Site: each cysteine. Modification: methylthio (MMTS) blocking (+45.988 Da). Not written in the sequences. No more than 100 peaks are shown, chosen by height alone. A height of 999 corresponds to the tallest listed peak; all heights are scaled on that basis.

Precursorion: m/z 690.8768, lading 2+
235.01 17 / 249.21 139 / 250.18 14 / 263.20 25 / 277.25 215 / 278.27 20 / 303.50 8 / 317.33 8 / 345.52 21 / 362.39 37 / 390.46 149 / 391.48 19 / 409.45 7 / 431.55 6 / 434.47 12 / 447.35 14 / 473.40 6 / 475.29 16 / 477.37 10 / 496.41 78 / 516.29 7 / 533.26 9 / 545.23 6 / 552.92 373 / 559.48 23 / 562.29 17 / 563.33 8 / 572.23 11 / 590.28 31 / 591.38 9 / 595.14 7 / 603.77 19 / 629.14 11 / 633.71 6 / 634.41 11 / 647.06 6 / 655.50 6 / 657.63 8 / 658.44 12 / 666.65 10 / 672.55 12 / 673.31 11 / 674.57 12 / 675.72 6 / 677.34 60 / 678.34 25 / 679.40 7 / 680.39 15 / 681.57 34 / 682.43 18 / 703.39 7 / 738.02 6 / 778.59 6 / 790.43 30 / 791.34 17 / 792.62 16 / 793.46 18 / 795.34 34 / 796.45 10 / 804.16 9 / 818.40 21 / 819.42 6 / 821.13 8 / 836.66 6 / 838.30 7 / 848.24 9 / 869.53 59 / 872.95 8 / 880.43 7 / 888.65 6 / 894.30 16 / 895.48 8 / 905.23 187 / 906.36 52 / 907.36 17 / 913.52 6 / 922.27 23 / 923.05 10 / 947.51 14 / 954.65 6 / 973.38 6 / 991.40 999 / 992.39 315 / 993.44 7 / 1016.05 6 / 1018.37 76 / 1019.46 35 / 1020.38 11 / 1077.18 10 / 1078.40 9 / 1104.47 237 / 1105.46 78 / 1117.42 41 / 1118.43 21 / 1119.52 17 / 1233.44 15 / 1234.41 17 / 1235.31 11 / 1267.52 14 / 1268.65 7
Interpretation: IYLPVDFVTADK 0.99
Mods: none | Formula: C66H101N13O19 | Mass error: +3.9 ppm | Intensity explained: 64% | Bonds covered: 3 of 11 | Protein: Phosphoglycerate kinase (BEMITA_LOCUS3246, A0A7S5HFZ0) | Taxon: Bemisia tabaci | Measured neutral mass: 1379.739 Da
Labelled peaks: y7 (795.34), y9 (991.40), y9 2+ (496.41), y10 (1104.47), y10 2+ (552.92), b2 (277.25), b3 (390.46), a2 (249.21), a3 (362.39), b3 M+1 (391.48), y7 M+1 (796.45), y9 M+1 (992.39), y10 M+1 (1105.46)

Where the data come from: Taxon: Bemisia tabaci. Experimental condition: material: whole adult insects; medium: cotton seedlings. Protein cleavage by trypsin. MS/MS acquired on LTQ Orbitrap Velos. Expect fragment mass errors of up to 0.5 m/z.